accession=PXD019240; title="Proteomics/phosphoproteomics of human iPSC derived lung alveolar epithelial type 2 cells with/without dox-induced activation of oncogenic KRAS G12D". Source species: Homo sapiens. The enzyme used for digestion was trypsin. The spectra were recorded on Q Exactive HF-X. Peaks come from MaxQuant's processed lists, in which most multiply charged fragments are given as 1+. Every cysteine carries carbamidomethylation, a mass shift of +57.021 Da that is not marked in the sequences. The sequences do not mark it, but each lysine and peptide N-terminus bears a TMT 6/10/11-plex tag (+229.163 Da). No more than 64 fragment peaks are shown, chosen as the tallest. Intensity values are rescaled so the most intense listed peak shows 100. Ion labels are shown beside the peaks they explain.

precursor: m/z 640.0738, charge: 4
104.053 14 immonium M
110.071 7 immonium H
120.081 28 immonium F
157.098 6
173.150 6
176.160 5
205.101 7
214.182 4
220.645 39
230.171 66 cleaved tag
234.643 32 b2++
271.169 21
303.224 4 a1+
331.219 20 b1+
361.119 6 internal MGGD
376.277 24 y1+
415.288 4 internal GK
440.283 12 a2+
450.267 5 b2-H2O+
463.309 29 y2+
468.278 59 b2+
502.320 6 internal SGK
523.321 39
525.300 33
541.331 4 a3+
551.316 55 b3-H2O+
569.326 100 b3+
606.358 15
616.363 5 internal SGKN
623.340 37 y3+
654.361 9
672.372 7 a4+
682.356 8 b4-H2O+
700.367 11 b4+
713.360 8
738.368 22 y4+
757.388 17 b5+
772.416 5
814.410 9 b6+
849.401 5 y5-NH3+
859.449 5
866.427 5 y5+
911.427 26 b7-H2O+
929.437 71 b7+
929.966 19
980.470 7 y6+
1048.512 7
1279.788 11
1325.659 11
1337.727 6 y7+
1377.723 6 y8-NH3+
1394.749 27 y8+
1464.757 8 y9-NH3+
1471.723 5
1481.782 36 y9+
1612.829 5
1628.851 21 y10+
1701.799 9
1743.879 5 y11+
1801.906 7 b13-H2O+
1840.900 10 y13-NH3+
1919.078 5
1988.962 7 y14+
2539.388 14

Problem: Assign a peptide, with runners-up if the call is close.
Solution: THTMGGDFSGKNQDCSK 0.99

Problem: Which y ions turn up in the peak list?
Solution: y1, y2, y3, y4, y5, y6, y7, y8, y9, y10, y11 and y14.

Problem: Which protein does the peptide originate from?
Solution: Kinesin-like protein KIF2A (KIF2A, O00139), residues 320 to 336.

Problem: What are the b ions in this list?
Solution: b1, b2, b3, b4, b5, b6 and b7.